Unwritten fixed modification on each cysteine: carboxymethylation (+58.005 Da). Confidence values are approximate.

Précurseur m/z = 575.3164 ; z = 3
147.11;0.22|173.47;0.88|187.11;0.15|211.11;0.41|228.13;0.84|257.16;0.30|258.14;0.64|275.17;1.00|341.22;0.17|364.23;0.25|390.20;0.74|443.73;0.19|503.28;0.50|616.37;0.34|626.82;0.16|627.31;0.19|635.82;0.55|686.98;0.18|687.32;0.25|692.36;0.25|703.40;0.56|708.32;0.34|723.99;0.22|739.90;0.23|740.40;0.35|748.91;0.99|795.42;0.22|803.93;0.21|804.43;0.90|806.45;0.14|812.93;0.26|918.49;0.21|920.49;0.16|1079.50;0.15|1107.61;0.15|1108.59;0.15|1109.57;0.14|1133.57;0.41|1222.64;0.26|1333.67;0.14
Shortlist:
1) VQLLHSQNTSLIN(deam)QK (confident)
Modifications: deamidation on N13 | Intensity explained: 76% | Bonds covered: 13 of 14 | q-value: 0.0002 | Neutral mass: 1722.927 Da
Fragment ions: 147.11: y1, 211.11: b2-NH3, 228.13: b2, 257.16: y2-H2O, 258.14: y2-NH3, 275.17: y2, 341.22: b3, 364.23: int. LLH, 390.20: y3, 503.28: y4, 616.37: y5, 626.82: y11-H2O 2+, 627.31: y11-NH3 2+, 635.82: y11 2+, 692.36: y12 2+, 703.40: y6, 739.90: y13-H2O 2+, 740.40: y13-NH3 2+, 748.91: y13 2+, 803.93: y14-H2O 2+, 804.43: y14-NH3 2+, 806.45: b7, 812.93: y14 2+, 918.49: y8, 920.49: b8, 1133.57: y10

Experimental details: Taxonomy: Sus scrofa. Recorded for this sample: material: vocal fold; treatment: native (not decellularized). The sample was digested using trypsin. Recorded on Orbitrap Fusion.